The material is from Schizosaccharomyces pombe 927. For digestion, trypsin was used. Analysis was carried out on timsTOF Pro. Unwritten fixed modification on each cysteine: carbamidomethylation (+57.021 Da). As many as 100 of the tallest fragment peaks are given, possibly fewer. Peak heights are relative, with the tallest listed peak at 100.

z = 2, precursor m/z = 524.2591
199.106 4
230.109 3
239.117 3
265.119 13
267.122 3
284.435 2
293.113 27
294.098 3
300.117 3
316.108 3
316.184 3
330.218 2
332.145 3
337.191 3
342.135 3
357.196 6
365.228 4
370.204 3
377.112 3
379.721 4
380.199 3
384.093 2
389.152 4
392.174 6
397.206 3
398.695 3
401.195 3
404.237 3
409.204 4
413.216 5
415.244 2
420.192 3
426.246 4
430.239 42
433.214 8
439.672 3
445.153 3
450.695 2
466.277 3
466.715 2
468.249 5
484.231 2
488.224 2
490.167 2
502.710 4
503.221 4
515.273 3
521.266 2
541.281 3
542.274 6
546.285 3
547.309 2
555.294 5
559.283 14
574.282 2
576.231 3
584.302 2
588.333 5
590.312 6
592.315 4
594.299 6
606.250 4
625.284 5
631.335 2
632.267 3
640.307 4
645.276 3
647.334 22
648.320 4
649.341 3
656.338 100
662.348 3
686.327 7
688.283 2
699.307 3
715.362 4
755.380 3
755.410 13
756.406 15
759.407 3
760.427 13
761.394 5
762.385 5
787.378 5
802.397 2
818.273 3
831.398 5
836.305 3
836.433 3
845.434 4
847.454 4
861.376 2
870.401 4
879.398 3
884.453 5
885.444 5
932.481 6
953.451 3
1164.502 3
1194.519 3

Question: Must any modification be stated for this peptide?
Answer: The answer is no.

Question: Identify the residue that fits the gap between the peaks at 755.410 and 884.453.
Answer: They sit 129.043 apart, and that matches glutamate (E) (residue mass 129.043).

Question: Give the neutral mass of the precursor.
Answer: In daltons, 1046.504, from (m/z − 1.00728) × 2.

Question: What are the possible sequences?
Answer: YEVPEPGTR, probability 99%

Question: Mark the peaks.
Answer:
y4 430.239
y5 +E 559.283
y6 +P 656.338
y7 +V 755.410
y8 +E 884.453
b2 +YE 293.113
y4-NH3 413.216
y5-H2O 541.281
a2 265.119

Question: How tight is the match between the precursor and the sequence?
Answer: Against the calculated m/z of 524.2589, the error is +0.4 ppm.

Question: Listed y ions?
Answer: y4, y5, y6, y7 and y8.

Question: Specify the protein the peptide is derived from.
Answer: Nuclear bridge Ish domain protein les1 (les1, O94559), residues 153 to 161.